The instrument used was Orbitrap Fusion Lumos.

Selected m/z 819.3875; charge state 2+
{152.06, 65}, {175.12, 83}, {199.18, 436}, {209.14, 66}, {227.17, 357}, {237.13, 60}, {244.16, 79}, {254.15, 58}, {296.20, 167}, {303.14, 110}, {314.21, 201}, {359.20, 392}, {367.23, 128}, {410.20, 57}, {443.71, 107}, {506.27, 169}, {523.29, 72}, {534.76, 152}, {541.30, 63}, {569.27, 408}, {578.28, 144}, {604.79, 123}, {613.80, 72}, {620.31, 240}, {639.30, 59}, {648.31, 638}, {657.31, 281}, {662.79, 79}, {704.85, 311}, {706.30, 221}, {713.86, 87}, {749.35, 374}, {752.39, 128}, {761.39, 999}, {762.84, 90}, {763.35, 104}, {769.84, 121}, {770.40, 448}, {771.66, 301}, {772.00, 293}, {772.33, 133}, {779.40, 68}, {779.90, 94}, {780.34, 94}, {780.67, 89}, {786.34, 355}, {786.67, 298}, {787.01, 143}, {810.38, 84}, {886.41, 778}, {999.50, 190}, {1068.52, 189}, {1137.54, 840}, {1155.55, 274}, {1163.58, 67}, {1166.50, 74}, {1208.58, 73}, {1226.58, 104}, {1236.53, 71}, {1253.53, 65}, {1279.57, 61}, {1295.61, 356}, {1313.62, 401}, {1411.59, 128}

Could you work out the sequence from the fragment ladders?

The precursor at m/z 819.3875 with charge 2+ has a neutral mass of 1636.760 Da.

y-ion ladder, read starting at the C-terminus, from H2O plus a proton (19.018):
y1 175.12: +156.10 = R
y3 359.20: +184.08 = a mass that would fit P + S
y4 506.27: +147.07 = F
y5 620.31: +114.04 = N
y6 749.35: +129.04 = E
y7 886.41: +137.06 = H
y8 999.50: +113.09 = L/I
y9 1166.50: +167.00 = S(+79.97)
y10 1253.53: +87.03 = S
y12 1411.59: +158.06 = a mass that would fit A + S, or G + T
Remaining mass between the last y ion and MH+: 226.18 = a gap consistent with L/I + L/I

b series | from N-terminus | start H+ (1.007):
b2 227.17: +226.16 = a gap consistent with L/I + L/I
b3 314.21: +87.04 = S
b? 1279.57: +965.36 = an open gap
Beyond the last b ion, up to the whole peptide (MH+, less water): 340.19 = an open gap

From b 314.21, y 1253.53 and the neutral mass: 71.04 = A

From these steps alone: [226.16]SASS[Phospho]LHENF[184.08]R. Mass does not tell L from I, so L stands for either.

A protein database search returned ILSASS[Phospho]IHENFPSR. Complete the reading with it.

Gap 226.16 -> IL (226.168)
Gap 184.08 -> PS (184.085)
Peptide mass: 1636.761 Da (calculated).

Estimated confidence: high, 99%
Fragment matches:
mz,ion
175.12,y1
199.18,a2
227.17,b2
296.20,b3-H2O
314.21,b3
359.20,y3
367.23,b4-H2O
443.71,y7^2
506.27,y4
534.76,y9-H3PO4^2
541.30,b6-H3PO4
578.28,y10-H3PO4^2
613.80,y11-H3PO4^2
620.31,y5
657.31,y12-H3PO4^2
662.79,y11^2
706.30,y12^2
713.86,y13-H3PO4^2
749.35,y6
762.84,y13^2
763.35,y13^2 13C
770.40,prec-H3PO4^2
810.38,prec-H2O^2
886.41,y7
999.50,y8
1068.52,y9-H3PO4
1155.55,y10-H3PO4
1166.50,y9
1226.58,y11-H3PO4
1253.53,y10
1279.57,b11
1313.62,y12-H3PO4
1411.59,y12